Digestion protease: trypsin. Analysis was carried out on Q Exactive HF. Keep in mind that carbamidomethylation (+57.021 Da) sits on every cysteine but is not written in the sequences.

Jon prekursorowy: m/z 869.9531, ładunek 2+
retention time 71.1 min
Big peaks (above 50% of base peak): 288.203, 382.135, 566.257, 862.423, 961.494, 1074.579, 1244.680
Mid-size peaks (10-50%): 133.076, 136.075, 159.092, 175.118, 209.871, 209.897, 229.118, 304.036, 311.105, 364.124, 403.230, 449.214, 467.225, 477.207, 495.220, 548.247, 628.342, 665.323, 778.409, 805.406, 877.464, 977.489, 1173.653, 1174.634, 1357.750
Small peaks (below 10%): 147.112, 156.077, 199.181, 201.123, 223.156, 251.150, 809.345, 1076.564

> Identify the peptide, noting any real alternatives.
EDHIAVLVGSVTDDIR
How sure: secure

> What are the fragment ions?
* 175.118 = y1
* 201.123 = int. VT
* 223.156 = int. HI-28
* 229.118 = int. DI
* 251.150 = int. HI
* 288.203 = y2
* 364.124 = b3-18
* 382.135 = b3
* 403.230 = y3
* 467.225 = a4
* 477.207 = b4-18
* 495.220 = b4
* 548.247 = b5-18
* 566.257 = b5
* 665.323 = b6
* 778.409 = b7
* 805.406 = y7
* 862.423 = y8
* 961.494 = y9
* 1074.579 = y10
* 1173.653 = y11
* 1244.680 = y12

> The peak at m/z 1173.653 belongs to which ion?
The peak at m/z 1173.653 is assigned to y11, which represents the last 11 residues (VLVGSVTDDIR), charge 1+.

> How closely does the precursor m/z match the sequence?
The expected m/z is 869.9521, making the error +1.1 ppm.

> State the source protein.
Ribosomal protein RPL18 (RPL18, A0A125YRB1), residues 75 to 90.